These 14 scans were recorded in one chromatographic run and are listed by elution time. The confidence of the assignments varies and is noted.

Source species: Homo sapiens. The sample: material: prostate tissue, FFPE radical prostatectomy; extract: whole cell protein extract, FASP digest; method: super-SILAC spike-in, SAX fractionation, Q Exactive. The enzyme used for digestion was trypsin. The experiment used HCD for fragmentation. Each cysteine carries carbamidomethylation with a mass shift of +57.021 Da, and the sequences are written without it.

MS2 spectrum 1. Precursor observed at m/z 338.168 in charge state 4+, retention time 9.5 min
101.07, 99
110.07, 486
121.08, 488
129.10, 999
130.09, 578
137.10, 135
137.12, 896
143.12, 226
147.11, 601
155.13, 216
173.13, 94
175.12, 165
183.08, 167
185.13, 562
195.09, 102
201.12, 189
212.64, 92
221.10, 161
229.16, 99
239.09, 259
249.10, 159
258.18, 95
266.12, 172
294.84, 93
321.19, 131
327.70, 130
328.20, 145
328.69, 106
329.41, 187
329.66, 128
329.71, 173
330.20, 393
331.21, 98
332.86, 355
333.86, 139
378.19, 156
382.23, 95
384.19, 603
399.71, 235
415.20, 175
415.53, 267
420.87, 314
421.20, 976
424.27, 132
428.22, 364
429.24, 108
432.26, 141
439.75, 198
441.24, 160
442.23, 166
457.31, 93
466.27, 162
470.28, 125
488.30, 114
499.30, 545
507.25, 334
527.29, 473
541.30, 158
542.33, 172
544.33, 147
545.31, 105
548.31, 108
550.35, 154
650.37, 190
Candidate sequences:
  AQHSQHRTPCK | 90%
Theoretical neutral mass: 1348.6419 Da
Residues the ladder does not order: A1-Q2, S4-Q5, H6-C10
Explained peaks:
y1 +K: 147.11
y6²⁺: 399.71
y8²⁺ +SQ: 507.25
y9³⁺ +H: 384.19
y1-H2O: 129.10
y1-NH3: 130.09
b2-NH3: 183.08
Imm-Q: 101.07
Imm-H: 110.07

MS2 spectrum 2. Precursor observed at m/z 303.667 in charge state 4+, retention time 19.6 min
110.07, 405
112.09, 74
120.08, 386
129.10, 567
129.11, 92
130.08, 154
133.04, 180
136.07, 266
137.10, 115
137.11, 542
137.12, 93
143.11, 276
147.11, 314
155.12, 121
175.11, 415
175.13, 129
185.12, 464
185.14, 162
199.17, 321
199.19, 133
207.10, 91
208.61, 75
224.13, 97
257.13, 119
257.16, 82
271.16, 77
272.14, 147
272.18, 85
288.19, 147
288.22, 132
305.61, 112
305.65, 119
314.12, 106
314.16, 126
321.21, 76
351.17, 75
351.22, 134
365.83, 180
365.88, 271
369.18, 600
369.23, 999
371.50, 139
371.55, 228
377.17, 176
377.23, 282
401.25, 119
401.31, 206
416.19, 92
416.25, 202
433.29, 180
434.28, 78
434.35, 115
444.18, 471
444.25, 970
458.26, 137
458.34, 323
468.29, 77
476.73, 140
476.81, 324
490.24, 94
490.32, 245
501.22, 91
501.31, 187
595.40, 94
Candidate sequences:
  VCSNRHGLIR | 60%
Explained peaks:
Imm-H: 110.07
Imm-R-NH3: 112.09

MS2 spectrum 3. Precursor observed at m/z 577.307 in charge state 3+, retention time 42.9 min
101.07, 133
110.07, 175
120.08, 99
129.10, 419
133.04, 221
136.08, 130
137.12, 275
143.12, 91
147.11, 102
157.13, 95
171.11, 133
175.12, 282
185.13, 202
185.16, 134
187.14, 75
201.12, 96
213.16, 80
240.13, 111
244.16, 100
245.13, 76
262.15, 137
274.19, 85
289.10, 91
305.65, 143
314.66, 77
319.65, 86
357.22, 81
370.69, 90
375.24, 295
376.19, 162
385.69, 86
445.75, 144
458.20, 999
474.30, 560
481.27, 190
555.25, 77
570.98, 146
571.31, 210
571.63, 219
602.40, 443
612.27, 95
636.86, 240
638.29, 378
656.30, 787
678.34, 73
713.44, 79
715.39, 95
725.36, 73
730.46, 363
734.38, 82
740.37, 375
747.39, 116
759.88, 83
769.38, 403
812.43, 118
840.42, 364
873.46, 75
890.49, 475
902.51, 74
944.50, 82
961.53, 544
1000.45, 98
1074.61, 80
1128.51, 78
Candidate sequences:
  RGEDPTIACQKVISR | 99%
Theoretical neutral mass: 1728.8941 Da
Residues the ladder does not order: R1-D4
Explained peaks:
y1 +R: 175.12
y2 +S: 262.15
y3 +I: 375.24
y4 +V: 474.30
y5 +K: 602.40
y6 +Q: 730.46
y7 +C: 890.49
y7²⁺: 445.75
y8 +A: 961.53
y8²⁺: 481.27
y9 +I: 1074.61
y11²⁺ +PT: 636.86
b4: 458.20
b5 +P: 555.25
b6 +T: 656.30
b7 +I: 769.38
b8 +A: 840.42
b9 +C: 1000.45
b10 +Q: 1128.51
b12²⁺ +KV: 678.34
y2-NH3: 245.13
y3-H2O: 357.22
y6-NH3: 713.44
y7-NH3: 873.46
y8-NH3: 944.50
b6-H2O: 638.29
b6-H2O²⁺: 319.65
b7-H2O²⁺: 376.19
a8: 812.43
prec-NH3³⁺: 571.63
int. IA-CO: 157.13
int. IA: 185.13
int. VI-CO: 185.16
int. IS: 201.12
int. VI: 213.16
int. CQ: 289.10
Imm-Q: 101.07
Imm-C(cam): 133.04

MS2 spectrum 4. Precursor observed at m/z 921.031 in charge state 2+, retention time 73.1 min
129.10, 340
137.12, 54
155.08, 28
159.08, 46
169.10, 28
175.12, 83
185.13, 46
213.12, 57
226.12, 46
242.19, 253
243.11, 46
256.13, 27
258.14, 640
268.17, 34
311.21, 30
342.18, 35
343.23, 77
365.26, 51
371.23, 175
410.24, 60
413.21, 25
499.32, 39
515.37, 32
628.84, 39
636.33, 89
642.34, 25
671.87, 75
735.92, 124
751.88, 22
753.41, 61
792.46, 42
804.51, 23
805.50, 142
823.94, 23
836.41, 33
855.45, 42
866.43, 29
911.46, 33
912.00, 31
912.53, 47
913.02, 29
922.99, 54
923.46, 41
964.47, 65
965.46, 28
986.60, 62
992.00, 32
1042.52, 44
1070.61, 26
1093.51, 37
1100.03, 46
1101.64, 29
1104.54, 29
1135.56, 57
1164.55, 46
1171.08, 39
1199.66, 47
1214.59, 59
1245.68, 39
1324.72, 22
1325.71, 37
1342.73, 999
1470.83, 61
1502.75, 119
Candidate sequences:
  TGVLKPGSDTLQEVKLR | 99%
Theoretical neutral mass: 1840.0418 Da
Residues the ladder does not order: T1-G2, G7-S8, T10-E13, V14-L16
Explained peaks:
y1 +R: 175.12
y4 +VKL: 515.37
y8: 986.60
y9 +D: 1101.64
y11 +GS: 1245.68
y12 +P: 1342.73
y12²⁺: 671.87
y13 +K: 1470.83
y13²⁺: 735.92
y14²⁺ +L: 792.46
b2 +TG: 159.08
b3 +V: 258.14
b4 +L: 371.23
b5 +K: 499.32
b9: 855.45
y12-H2O: 1324.72
y12-NH3: 1325.71
a4: 343.23
int. PG: 155.08
int. LK: 242.19

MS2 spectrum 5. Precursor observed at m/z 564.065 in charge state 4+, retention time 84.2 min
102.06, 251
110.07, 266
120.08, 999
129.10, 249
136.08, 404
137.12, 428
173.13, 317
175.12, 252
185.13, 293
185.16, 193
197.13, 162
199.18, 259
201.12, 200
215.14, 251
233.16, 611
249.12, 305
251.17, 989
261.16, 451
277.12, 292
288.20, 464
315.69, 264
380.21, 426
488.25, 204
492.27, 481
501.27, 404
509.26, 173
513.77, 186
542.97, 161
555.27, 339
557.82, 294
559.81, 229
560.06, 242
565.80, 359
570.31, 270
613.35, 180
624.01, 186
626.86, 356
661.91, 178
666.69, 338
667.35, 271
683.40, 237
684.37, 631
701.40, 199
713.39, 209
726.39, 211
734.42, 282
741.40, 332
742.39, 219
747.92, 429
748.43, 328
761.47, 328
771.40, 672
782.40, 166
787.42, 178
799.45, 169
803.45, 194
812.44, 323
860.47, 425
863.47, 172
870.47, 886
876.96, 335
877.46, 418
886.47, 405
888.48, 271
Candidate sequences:
  VRELERENLLLEEELRGR | 99%
Theoretical neutral mass: 2252.2237 Da
Residues the ladder does not order: V1-R2, E3-E5, R6-N8, L15-G17
Explained peaks:
y1 +R: 175.12
y4²⁺ +LRG: 251.17
y5²⁺ +E: 315.69
y6²⁺ +E: 380.21
y8²⁺ +LE: 501.27
y9²⁺ +L: 557.82
y13³⁺: 542.97
y16³⁺ +ELE: 666.69
b8²⁺: 513.77
b9²⁺ +L: 570.31
b10²⁺ +L: 626.86
b11²⁺ +L: 683.40
b12²⁺ +E: 747.92
b13²⁺ +E: 812.44
b14²⁺ +E: 876.96
y6-H2O: 741.40
y6-NH3: 742.39
y8-H2O²⁺: 492.27
b2-NH3²⁺: 120.08
prec-NH3⁴⁺: 559.81
Imm-E: 102.06
prec-NH3⁴⁺ 13C: 560.06
b14²⁺ 13C: 877.46

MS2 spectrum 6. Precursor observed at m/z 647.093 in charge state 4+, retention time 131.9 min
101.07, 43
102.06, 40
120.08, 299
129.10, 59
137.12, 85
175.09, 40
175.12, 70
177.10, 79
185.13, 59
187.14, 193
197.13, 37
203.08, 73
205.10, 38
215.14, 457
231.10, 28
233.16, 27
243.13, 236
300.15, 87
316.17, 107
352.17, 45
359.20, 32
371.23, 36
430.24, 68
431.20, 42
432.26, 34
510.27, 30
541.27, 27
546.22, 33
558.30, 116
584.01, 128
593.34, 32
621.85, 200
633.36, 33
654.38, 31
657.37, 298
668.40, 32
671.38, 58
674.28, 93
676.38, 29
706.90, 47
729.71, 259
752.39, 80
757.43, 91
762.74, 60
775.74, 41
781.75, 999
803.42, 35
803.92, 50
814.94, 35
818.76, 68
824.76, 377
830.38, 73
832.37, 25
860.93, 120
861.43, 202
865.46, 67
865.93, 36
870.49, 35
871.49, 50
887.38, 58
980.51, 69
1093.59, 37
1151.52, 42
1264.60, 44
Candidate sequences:
  LEGVCERLDTVAGGLQGLREGLSR | 99%
Theoretical neutral mass: 2584.3391 Da
Residues the ladder does not order: G14-L18, R19-E20, G21-S23
Explained peaks:
y1 +R: 175.12
y4 +GLS: 432.26
y6²⁺ +RE: 359.20
y11²⁺: 593.34
y12²⁺ +G: 621.85
y13²⁺ +A: 657.37
y14²⁺ +V: 706.90
y15²⁺ +T: 757.43
y16²⁺ +D: 814.94
y17²⁺ +L: 871.49
y18³⁺ +R: 633.36
y19³⁺ +E: 676.38
y20³⁺ +C: 729.71
y21³⁺ +V: 762.74
y22³⁺ +G: 781.75
y23³⁺ +E: 824.76
b2 +LE: 243.13
b3 +G: 300.15
y8-NH3: 870.49
a2: 215.14
Imm-Q: 101.07
Imm-E: 102.06

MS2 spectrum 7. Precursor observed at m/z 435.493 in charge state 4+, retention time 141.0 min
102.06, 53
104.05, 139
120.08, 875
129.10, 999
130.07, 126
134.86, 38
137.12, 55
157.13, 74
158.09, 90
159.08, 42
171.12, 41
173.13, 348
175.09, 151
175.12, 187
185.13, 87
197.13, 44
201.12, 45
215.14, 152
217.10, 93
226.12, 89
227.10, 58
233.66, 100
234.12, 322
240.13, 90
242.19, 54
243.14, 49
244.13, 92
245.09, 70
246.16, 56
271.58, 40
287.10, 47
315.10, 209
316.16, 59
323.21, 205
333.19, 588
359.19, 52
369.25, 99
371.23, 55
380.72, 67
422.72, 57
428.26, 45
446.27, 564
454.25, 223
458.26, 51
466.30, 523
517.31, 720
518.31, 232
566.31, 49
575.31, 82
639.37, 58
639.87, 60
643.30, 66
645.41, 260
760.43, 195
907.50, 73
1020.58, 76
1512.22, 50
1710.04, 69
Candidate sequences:
  NFSIKEIFDKAISAR | 99%
Theoretical neutral mass: 1737.9414 Da
Residues the ladder does not order: N1-I4
Explained peaks:
y1 +R: 175.12
y2 +A: 246.16
y3 +S: 333.19
y4 +I: 446.27
y5 +A: 517.31
y6 +K: 645.41
y6²⁺: 323.21
y7 +D: 760.43
y7²⁺: 380.72
y8 +F: 907.50
y8²⁺: 454.25
y9 +I: 1020.58
y10²⁺ +E: 575.31
y11²⁺ +K: 639.37
y1-NH3: 158.09
y3-NH3: 316.16
y4-H2O: 428.26
y10-H2O²⁺: 566.31
b2-NH3: 245.09
a2: 234.12
int. AI-CO: 157.13
int. SA: 159.08
int. SI-CO: 173.13
int. AI: 185.13
int. SI: 201.12
int. EI-CO: 215.14
int. IK: 242.19
int. EI: 243.14
int. DK: 244.13
int. IKE: 371.23
int. SIKE: 458.26
Imm-E: 102.06
Imm-F: 120.08
y11²⁺ 13C: 639.87

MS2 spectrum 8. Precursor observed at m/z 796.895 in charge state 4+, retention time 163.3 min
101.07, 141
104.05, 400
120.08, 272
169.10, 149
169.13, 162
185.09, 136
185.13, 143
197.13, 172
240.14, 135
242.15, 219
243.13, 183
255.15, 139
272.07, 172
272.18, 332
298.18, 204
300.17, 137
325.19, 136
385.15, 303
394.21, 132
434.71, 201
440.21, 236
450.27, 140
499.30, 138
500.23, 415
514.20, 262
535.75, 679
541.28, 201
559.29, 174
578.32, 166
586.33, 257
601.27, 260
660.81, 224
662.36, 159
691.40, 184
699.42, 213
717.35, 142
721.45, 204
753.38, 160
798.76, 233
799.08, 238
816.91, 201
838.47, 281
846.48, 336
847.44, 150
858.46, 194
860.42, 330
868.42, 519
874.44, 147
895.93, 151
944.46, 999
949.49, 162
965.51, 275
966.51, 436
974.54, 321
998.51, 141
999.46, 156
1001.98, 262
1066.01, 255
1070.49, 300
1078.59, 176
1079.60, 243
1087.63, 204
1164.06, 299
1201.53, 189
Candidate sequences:
  WLPAAATFPVQDPASGAALGMVADCGVREAR | 90%
Theoretical neutral mass: 3183.5594 Da
Residues the ladder does not order: W1-L2, P3-F8, P9-V10, G16-A18, G20-R31
Explained peaks:
y12²⁺: 660.81
y13²⁺ +L: 717.35
y16²⁺ +GAA: 816.91
y17²⁺ +S: 860.42
y18²⁺ +A: 895.93
y19²⁺ +P: 944.46
y20²⁺ +D: 1001.98
y21²⁺ +Q: 1066.01
y23²⁺ +PV: 1164.06
b2 +WL: 300.17
b8: 858.46
a2: 272.18
int. PAA: 240.14
int. ALG: 242.15
int. PVQ: 325.19
int. PVQD: 440.21
int. PAAATF: 559.29
Imm-Q: 101.07
Imm-M: 104.05
Imm-F: 120.08

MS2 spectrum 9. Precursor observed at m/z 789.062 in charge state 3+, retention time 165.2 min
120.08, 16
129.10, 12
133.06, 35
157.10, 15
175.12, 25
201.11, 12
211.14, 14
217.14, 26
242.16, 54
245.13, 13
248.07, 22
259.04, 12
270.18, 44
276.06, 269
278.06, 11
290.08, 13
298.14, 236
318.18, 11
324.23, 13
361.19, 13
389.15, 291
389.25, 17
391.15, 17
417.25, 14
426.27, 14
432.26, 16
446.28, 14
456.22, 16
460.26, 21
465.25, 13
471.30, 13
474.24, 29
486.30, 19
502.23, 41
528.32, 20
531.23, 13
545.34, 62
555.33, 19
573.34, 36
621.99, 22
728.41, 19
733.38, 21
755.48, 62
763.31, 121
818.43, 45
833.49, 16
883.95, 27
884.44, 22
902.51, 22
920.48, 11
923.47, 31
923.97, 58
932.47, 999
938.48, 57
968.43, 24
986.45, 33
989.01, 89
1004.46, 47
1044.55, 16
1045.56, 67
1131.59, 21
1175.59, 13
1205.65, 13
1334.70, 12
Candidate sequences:
  DCLIPMGITSENVAERFGISR | 90%
Theoretical neutral mass: 2364.1566 Da
Residues the ladder does not order: D1-C2, G7-I8, T9-F17, G18-S20
Explained peaks:
y1 +R: 175.12
y4 +GIS: 432.26
y13²⁺: 733.38
y15²⁺ +GI: 818.43
y16²⁺ +M: 883.95
y17²⁺ +P: 932.47
y18²⁺ +I: 989.01
y19²⁺ +L: 1045.56
b2 +DC: 276.06
b3 +L: 389.15
b4 +I: 502.23
y10-NH3: 1131.59
y17-H2O²⁺: 923.47
y17-NH3²⁺: 923.97
a2: 248.07
a4: 474.24
int. IP: 211.14
int. FGI: 318.18
int. LIP: 324.23
Imm-F: 120.08

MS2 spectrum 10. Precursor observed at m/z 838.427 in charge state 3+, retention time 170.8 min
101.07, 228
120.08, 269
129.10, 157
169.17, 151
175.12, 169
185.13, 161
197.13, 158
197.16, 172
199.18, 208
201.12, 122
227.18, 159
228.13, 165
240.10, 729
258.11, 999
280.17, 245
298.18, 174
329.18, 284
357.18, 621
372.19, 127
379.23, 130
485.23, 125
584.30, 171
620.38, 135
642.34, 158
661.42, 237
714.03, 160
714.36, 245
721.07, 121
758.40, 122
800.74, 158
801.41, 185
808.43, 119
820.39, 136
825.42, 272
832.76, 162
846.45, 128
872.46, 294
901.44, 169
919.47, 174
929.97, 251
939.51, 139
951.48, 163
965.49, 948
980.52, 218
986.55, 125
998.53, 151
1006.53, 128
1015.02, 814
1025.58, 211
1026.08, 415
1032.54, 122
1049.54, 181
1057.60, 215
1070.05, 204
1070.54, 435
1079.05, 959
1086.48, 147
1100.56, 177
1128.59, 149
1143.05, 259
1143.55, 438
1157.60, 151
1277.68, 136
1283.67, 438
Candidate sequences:
  [+42.0106]-ASGVQVADEVCRIFYDMKVRK | 99%
Theoretical neutral mass: 2512.2566 Da
Residues the ladder does not order: S2-G3, E9-V10, C11-F14, Y15-D16, M17-K21
Explained peaks:
y5: 661.42
y7 +YD: 939.51
y11²⁺: 758.40
y13²⁺ +EV: 872.46
y14²⁺ +D: 929.97
y15²⁺ +A: 965.49
y16²⁺ +V: 1015.02
y17²⁺ +Q: 1079.05
y18²⁺ +V: 1128.59
y20³⁺ +SG: 800.74
b3 +[+42.0106]-ASG: 258.11
b4 +V: 357.18
b5 +Q: 485.23
b6 +V: 584.30
y1-H2O: 129.10
y17-H2O²⁺: 1070.05
y17-NH3²⁺: 1070.54
b3-H2O: 240.10
a4: 329.18
prec-NH3³⁺: 832.76
int. VQ: 228.13
int. SGVQ: 372.19
Imm-Q: 101.07
Imm-F: 120.08

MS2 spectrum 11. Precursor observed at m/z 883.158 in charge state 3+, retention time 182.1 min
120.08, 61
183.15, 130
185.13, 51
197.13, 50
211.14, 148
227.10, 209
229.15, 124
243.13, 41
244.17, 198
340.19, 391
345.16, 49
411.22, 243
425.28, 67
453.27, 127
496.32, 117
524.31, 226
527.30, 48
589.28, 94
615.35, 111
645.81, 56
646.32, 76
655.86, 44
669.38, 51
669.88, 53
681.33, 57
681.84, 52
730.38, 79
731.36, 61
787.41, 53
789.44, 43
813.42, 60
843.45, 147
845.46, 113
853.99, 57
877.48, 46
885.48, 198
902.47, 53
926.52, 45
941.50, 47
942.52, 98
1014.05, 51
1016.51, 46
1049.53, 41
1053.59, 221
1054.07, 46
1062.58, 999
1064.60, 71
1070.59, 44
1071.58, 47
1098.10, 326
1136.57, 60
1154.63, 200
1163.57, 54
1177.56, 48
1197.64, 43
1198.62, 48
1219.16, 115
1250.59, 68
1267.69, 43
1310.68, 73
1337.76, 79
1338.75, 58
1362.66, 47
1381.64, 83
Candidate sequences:
  LPELAPSGFRELPGLQVLDLSGNPK | 99%
Theoretical neutral mass: 2646.4381 Da
Residues the ladder does not order: S7-E11, P13-L15, L20-N23, P24-K25
Explained peaks:
y2 +PK: 244.17
y6: 615.35
y7 +D: 730.38
y8 +L: 843.45
y9 +V: 942.52
y10 +Q: 1070.59
y13 +PGL: 1337.76
y13²⁺: 669.38
y19²⁺: 1014.05
y20²⁺ +P: 1062.58
y21²⁺ +A: 1098.10
y22²⁺ +L: 1154.63
y23²⁺ +E: 1219.16
y24²⁺ +P: 1267.69
y24³⁺: 845.46
b2 +LP: 211.14
b3 +E: 340.19
b4 +L: 453.27
b5 +A: 524.31
b11: 1197.64
b12²⁺ +L: 655.86
b15²⁺ +PGL: 789.44
y20-H2O²⁺: 1053.59
y20-NH3²⁺: 1054.07
b20-H2O²⁺: 1064.60
a2: 183.15
a4: 425.28
a5: 496.32
prec-NH3³⁺: 877.48
int. LA: 185.13
int. PE: 227.10
int. EL: 243.13
int. PELA: 411.22
Imm-F: 120.08
y13²⁺ 13C: 669.88
y10 13C: 1071.58

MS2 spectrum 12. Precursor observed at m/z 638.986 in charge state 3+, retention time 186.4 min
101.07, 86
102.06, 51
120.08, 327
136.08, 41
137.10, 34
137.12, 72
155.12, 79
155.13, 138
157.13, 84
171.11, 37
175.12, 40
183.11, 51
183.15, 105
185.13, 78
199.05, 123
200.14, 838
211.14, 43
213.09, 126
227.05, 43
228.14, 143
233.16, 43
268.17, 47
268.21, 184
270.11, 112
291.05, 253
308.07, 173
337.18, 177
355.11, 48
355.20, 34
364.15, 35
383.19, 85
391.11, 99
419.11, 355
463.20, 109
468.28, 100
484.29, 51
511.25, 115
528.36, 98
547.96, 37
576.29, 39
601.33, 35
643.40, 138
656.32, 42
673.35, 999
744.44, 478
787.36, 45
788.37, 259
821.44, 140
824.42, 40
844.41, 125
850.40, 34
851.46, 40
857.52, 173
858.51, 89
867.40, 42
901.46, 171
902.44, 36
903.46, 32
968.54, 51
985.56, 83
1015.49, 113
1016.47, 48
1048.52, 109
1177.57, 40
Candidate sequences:
  NIPN[+0.9840]GLQEFLDPLCQR | 90%
  NIPNGLQ[+0.9840]EFLDPLCQR | 10%
The peaks do not settle the modification site.
Theoretical neutral mass: 1913.9305 Da
Residues the ladder does not order: N1-I2, P3-Q7, C14-Q15
Explained peaks (best match):
y1 +R: 175.12
y3 +CQ: 463.20
y4 +L: 576.29
y5 +P: 673.35
y5²⁺: 337.18
y6 +D: 788.37
y7 +L: 901.46
y8 +F: 1048.52
y9 +E: 1177.57
y14²⁺: 844.41
b2 +NI: 228.14
y5-NH3: 656.32
y13-NH3²⁺: 787.36
b8-NH3: 850.40
a2: 200.14
int. GL: 171.11
int. IP-CO: 183.15
int. IP: 211.14
int. PN[+0.9840]: 213.09
int. PN[+0.9840]G: 270.11
int. IPN[+0.9840]G: 383.19
int. PN[+0.9840]GLQ: 511.25
Imm-Q: 101.07
Imm-E: 102.06
Imm-F: 120.08

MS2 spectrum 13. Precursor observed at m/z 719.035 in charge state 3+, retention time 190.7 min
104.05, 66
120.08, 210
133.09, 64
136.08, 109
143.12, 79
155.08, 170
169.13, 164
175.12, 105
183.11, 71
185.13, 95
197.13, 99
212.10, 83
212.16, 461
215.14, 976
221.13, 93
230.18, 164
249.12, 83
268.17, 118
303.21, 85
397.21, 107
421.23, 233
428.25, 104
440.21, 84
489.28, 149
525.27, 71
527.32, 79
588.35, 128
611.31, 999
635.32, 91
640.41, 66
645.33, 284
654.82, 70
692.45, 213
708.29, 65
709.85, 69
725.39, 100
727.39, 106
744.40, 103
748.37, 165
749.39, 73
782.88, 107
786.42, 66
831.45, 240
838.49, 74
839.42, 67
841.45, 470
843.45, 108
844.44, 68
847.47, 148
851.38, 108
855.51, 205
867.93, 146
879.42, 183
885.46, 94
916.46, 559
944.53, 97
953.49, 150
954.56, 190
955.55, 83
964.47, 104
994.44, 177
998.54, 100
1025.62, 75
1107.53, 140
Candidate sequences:
  [-17.0265]-QVIPGLEQSLLDMCVGEKR | 99%
Theoretical neutral mass: 2154.0813 Da
Residues the ladder does not order: Q1-I3, E7-L10, G16-E17
Explained peaks:
y1 +R: 175.12
y2 +K: 303.21
y4 +GE: 489.28
y5 +V: 588.35
y6 +C: 748.37
y7 +M: 879.42
y7²⁺: 440.21
y8 +D: 994.44
y9 +L: 1107.53
y13²⁺: 782.88
y14²⁺ +L: 839.42
y15²⁺ +G: 867.93
y16²⁺ +P: 916.46
y16³⁺: 611.31
y12-NH3²⁺: 709.85
a2: 183.11
int. IPG: 268.17
int. PGLE: 397.21
Imm-M: 104.05

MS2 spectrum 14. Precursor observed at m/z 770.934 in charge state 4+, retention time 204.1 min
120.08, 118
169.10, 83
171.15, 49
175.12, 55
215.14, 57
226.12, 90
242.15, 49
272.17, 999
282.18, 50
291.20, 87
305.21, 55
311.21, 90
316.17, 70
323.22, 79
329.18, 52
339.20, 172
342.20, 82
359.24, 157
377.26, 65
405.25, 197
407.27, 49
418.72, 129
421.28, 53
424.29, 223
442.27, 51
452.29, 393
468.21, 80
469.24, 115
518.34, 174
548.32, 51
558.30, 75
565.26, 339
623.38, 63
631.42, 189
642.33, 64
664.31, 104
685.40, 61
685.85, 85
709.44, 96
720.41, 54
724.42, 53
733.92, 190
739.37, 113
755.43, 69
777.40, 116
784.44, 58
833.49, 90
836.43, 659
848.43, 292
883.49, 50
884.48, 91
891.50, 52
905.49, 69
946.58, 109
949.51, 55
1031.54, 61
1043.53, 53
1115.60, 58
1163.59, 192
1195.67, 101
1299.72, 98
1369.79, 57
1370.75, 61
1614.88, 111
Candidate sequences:
  GPALLPPPPQM[+15.9949]LAPAFPPPLLLPPPTGDPR | 90%
Theoretical neutral mass: 3079.6933 Da
Residues the ladder does not order: G1-A3, P6-M11, L12-A13, P14-F16, P18-L21, P25-D28
Explained peaks:
y1 +R: 175.12
y2 +P: 272.17
y6: 642.33
y7 +P: 739.37
y8 +P: 836.43
y8²⁺: 418.72
y9 +L: 949.51
y13: 1369.79
y13²⁺: 685.40
y14²⁺ +P: 733.92
y17²⁺ +PAF: 891.50
b3 +GPA: 226.12
b4 +L: 339.20
b5 +L: 452.29
b11: 1115.60
b13 +LA: 1299.72
b16 +PAF: 1614.88
a4: 311.21
a5: 424.29
int. PA: 169.10
int. PAL: 282.18
int. PAF: 316.17
int. LPPP: 405.25
int. LLPP: 421.28
int. PPTGD: 468.21
int. PPPLL: 518.34
int. PPPTGD: 565.26
int. PPPLLL: 631.42
int. PPPPQM[+15.9949]: 664.31
Imm-F: 120.08